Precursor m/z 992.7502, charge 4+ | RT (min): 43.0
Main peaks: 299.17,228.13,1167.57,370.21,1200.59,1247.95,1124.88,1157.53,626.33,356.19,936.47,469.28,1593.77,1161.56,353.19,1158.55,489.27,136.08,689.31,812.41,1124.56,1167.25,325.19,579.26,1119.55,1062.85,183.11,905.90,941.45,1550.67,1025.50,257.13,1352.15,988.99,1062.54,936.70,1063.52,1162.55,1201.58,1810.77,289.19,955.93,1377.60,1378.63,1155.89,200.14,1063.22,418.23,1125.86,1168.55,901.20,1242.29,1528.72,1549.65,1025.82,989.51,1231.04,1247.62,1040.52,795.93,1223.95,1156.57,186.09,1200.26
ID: LNAAVQSVIQEIIKEHDAVVFNGDGYSEEWHAEAAK
ID confidence: very likely
Alternatives: none found
Theoretical neutral mass: 3966.9388 Da | Backbone bonds with an ion: 17 of 35 | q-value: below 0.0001 | Protein: Glutamine synthetase type III (C3Y92_15645, A0A4P6HNE3) | Location: 521-556 | Observed mass: 3966.972 Da
Fragment annotation: {"299.17": "b3", "228.13": "b2", "370.21": "b4", "1247.95": "y34+++ 13C", "1157.53": "y10", "626.33": "y6", "356.19": "int NAAV", "469.28": "b5", "353.19": "b4-NH3", "489.27": "y5", "136.08": "imm Y", "689.31": "y12++", "812.41": "y7", "1124.56": "y30+++", "1167.25": "y31+++", "579.26": "y10++", "905.90": "y16++", "941.45": "y8", "1550.67": "y14 13C", "257.13": "int NAA", "1062.54": "y28+++", "1810.77": "y16", "289.19": "y3", "1377.60": "y12", "200.14": "a2", "418.23": "y4", "1549.65": "y14", "1231.04": "y22++", "1247.62": "y34+++", "1223.95": "y33+++", "186.09": "int NA", "1200.26": "y32+++"}

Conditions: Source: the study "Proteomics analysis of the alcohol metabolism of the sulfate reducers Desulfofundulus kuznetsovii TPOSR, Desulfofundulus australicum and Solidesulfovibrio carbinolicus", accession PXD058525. Experimental condition: material: cells; genotype: wild type; treatment: electron donor: ethanol; dose: 20 mM; medium: sulfate basal medium with cobalt and vitamin B12; time: mid-exponential phase. Cleaved with trypsin. Fragmentation was carried out by HCD, with Orbitrap Exploris 480 as the instrument.